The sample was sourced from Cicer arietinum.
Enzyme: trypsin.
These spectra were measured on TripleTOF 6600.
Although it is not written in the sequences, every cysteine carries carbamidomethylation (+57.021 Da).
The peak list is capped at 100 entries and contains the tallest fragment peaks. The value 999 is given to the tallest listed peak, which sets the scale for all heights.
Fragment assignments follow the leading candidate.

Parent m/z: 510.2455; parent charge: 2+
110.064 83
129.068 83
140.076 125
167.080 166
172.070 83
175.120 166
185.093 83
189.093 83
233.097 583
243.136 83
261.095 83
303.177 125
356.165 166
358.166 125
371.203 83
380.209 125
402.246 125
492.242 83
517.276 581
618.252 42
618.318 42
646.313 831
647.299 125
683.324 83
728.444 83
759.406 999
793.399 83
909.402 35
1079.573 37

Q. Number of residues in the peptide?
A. The peptide is 8 residues long.

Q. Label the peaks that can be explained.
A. 175.120: y1 | 303.177: y2 | 402.246: y3 | 517.276: y4 | 646.313: y5 | 759.406: y6 | 380.209: y6++ | 261.095: b2 | 618.252: b5 | 371.203: y6-H2O++ | 356.165: b3-H2O | 233.097: a2 | 243.136: int(IE)

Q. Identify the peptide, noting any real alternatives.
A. EMIEDVQR (almost certain)